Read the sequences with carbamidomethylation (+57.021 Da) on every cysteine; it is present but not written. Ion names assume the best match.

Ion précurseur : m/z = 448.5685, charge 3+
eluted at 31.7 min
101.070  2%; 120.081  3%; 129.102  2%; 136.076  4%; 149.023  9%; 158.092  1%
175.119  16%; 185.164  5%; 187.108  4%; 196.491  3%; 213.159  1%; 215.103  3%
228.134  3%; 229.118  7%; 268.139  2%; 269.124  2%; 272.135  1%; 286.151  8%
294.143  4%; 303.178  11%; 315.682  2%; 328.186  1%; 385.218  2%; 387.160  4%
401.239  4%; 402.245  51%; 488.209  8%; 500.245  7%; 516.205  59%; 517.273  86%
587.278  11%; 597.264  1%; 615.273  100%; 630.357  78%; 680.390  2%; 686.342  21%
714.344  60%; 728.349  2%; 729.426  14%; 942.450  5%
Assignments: 101.070 is immonium Q | 158.092 is y1-NH3 | 175.119 is y1 | 185.164 is int VL-CO | 187.108 is int DV-CO | 213.159 is int VL | 215.103 is int DV | 228.134 is int VQ | 229.118 is int EV | 272.135 is b2 | 286.151 is y2-NH3 | 303.178 is y2 | 315.682 is y5²⁺ | 328.186 is int EVV | 385.218 is y3-NH3 | 387.160 is b3 | 402.245 is y3 | 488.209 is a4 | 500.245 is y4-NH3 | 516.205 is b4 | 517.273 is y4 | 587.278 is a5 | 597.264 is b5-H2O | 615.273 is b5 | 630.357 is y5 | 686.342 is a6 | 714.344 is b6 | 729.426 is y6 | 942.450 is b8
Likeliest peptide: DRDEVVLDVQR
Confidence in the match: near certain
Runners-up: none
Modified residues: none | Calculated monoisotopic mass: 1342.6841 Da | Precursor mass error: -0.3 ppm | Intensity explained: 94% | Bond coverage: 9 of 10 | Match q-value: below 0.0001 | Protein's organism: Sordaria macrospora | Measured neutral mass: 1342.684 Da

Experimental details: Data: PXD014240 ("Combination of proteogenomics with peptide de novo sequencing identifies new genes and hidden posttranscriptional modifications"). The sample was taken from Sordaria macrospora. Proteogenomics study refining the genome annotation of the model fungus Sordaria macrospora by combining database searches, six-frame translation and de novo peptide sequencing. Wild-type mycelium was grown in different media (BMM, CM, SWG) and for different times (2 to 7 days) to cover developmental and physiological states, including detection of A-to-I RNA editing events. Experimental condition: strain: R19027 (wild type); genotype: wild type; genome: PRJNA391581; material: mycelium; time: 7 days; medium: BMM liquid medium; method: trypsin digestion, pH 8. Digested with trypsin.